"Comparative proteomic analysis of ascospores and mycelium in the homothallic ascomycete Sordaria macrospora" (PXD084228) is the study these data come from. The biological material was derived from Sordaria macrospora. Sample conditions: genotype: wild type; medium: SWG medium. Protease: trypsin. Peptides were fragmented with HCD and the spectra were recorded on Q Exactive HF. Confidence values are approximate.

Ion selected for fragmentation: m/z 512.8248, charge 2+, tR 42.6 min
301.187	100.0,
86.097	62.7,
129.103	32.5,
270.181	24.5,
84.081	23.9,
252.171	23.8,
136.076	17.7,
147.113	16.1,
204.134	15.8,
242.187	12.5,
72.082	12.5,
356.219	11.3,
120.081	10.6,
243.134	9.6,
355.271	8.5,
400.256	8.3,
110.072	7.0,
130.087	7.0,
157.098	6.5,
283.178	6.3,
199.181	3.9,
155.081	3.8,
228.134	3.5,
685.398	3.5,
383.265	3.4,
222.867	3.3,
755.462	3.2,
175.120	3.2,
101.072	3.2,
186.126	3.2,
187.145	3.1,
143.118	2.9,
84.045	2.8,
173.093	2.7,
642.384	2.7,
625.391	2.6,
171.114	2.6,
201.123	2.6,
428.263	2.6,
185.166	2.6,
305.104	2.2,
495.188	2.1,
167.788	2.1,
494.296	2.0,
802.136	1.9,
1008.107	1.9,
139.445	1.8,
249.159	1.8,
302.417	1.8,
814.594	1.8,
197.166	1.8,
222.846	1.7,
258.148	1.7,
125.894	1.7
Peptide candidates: {"(fo)-KILEIVPGK": "highly likely, 90%"}
Formula: C48H85N11O13
Calculated mass: 1023.6328 Da
Precursor error: +2.2 ppm
Matched intensity: 80%
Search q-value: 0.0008
What each peak is: y1 at 147.113, y2 at 204.134, y3 at 301.187, y4 at 400.256, y6 at 642.384, y7 at 755.462, b1 at 157.098, b2 at 270.181, b3 at 383.265, b5 at 625.391, y1-NH3 at 130.087, y2-H2O at 186.126, y3-H2O at 283.178, b2-H2O at 252.171, b4-H2O at 494.296, a1 at 129.103, a2 at 242.187, a3 at 355.271, int. PG at 155.081, int. LE at 243.134, int. ILE at 356.219, immonium V at 72.082, immonium E-H2O at 84.045, immonium K-NH3 at 84.081, immonium L/I at 86.097